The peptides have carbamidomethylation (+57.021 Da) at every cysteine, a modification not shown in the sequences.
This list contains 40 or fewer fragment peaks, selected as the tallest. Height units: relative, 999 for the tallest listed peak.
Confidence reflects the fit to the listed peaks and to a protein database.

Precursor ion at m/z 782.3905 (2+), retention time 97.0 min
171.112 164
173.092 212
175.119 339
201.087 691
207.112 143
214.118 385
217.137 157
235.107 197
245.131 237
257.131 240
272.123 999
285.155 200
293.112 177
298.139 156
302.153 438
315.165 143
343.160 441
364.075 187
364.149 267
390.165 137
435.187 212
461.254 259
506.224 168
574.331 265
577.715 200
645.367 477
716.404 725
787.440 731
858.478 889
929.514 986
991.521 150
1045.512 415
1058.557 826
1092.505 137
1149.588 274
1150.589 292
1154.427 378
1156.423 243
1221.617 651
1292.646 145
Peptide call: AEAAYEAAAAALSQAR
Match probability: 99%
Other candidates: none found
Mods: none
Molecular formula: C66H106N20O24
Precursor mass error: -1.6 ppm
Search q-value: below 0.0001
Protein match: DNA repair protein RecN (recN, Q5LU51)
Taxon: Ruegeria pomeroyi
Precursor neutral mass: 1562.766 Da
Residues the ladder does not order: A1-E2, L12-A15
Matched peaks:
173.092,a2
175.119,y1
201.087,b2
207.112,internal AY-CO
214.118,internal AAA
235.107,internal AY
272.123,b3
285.155,internal AAAA
293.112,internal YE
315.165,a4
343.160,b4
364.149,internal AYE
435.187,internal EAAY
506.224,b5
574.331,y5
645.367,y6
716.404,y7
787.440,y8
858.478,y9
929.514,y10
1058.557,y11
1221.617,y12
1292.646,y13

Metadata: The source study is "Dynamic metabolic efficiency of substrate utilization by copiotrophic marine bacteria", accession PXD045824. Organisms in this study: Alteromonas macleodii and Ruegeria pomeroyi DSS-3. The sample: strain: DSS-3; material: cells; medium: acetate. The digesting enzyme was trypsin. Measurements were performed with Orbitrap Fusion as the instrument.